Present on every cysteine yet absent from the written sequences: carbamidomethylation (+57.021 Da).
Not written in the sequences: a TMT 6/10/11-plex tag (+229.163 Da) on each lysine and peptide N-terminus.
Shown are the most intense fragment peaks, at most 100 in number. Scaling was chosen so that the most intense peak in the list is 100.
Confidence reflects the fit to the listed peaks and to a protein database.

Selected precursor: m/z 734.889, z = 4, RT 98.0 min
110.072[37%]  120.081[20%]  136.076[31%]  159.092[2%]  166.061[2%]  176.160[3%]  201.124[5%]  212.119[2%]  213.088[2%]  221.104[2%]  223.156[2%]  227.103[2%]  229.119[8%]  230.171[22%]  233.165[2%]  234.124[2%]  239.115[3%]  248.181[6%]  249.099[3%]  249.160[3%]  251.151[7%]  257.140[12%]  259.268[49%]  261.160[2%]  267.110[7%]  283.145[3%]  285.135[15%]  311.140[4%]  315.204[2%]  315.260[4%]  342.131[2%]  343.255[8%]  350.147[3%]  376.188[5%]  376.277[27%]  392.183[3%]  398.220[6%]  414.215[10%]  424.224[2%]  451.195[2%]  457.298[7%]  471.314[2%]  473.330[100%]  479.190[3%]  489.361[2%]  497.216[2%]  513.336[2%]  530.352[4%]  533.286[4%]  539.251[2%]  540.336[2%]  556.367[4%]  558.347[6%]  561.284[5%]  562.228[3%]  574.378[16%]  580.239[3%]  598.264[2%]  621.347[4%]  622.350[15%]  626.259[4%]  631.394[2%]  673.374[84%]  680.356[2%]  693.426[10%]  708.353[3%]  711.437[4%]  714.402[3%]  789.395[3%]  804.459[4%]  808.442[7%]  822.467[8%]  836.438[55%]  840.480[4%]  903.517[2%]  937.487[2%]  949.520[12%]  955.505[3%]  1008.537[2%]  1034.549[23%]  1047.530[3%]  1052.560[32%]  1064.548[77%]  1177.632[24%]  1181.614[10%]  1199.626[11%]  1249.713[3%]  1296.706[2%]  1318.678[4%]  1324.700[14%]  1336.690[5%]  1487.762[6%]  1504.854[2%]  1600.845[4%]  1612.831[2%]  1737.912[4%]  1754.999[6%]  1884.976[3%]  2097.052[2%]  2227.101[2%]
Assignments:
| m/z | ion |
|---|---|
| 110.072 | imm H |
| 120.081 | imm F |
| 136.076 | imm Y |
| 201.124 | int(ID-CO) |
| 213.088 | int(PD) |
| 221.104 | int(HT-H2O) |
| 223.156 | int(IH-CO) |
| 229.119 | int(ID) |
| 230.171 | cleaved tag |
| 233.165 | int(LF-CO) |
| 239.115 | int(HT) |
| 249.099 | int(EH-H2O) |
| 251.151 | int(IH) |
| 257.140 | int(HF-CO) |
| 261.160 | int(LF) |
| 267.110 | int(EH) |
| 283.145 | int(FY-CO) |
| 285.135 | int(HF) |
| 311.140 | int(FY) |
| 315.260 | a(1) |
| 342.131 | int(PDE) |
| 343.255 | b(1) |
| 376.188 | int(DLF) |
| 376.277 | y(1) |
| 392.183 | int(DYI) |
| 398.220 | int(IHF) |
| 414.215 | int(YIH) |
| 424.224 | int(LFY) |
| 457.298 | b(2) |
| 473.330 | y(2) |
| 479.190 | int(PDEH) |
| 497.216 | int(HFPD) |
| 530.352 | a(3) |
| 539.251 | int(DLFY) |
| 540.336 | b(3)-H2O |
| 556.367 | y(3)-H2O |
| 558.347 | b(3) |
| 561.284 | int(FYIH) |
| 574.378 | y(3) |
| 580.239 | int(PDEHT) |
| 673.374 | b(4) |
| 693.426 | y(4)-H2O |
| 711.437 | y(4) |
| 808.442 | a(5) |
| 822.467 | y(5)-H2O |
| 836.438 | b(5) |
| 840.480 | y(5) |
| 949.520 | b(6) |
| 955.505 | y(6) |
| 1034.549 | y(7)-H2O |
| 1047.530 | b(7)-NH3 |
| 1052.560 | y(7) |
| 1064.548 | b(7) |
| 1177.632 | b(8) |
| 1181.614 | y(8)-H2O |
| 1199.626 | y(8) |
| 1296.706 | a(9) |
| 1318.678 | y(9)-H2O |
| 1324.700 | b(9) |
| 1336.690 | y(9) |
| 1487.762 | b(10) |
| 1600.845 | b(11) |
| 1612.831 | y(11) |
| 1737.912 | b(12) |
| 1884.976 | b(13) |
| 2097.052 | b(15) |
Candidates:
1. LNTDYIDLFYIHFPDEHTPK | high
Molecular formula: C133[13C]8H204N28[15N]2O38
Theoretical neutral mass: 2935.5162 Da
Bond coverage: 19 of 19
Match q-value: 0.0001
From protein: Aldo-keto reductase IolS (iolS, P46336)
Organism: Bacillus subtilis
Precursor neutral mass: 2935.527 Da
Residues whose order the peaks leave open: none

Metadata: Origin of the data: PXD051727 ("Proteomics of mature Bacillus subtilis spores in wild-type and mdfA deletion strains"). Origin (species): Bacillus subtilis PY79. Sample details: strain: PY79; material: mature spores; extract: high pH reversed-phase peptide fraction; fraction: 5. Enzyme: trypsin. Instrument used: Orbitrap Fusion.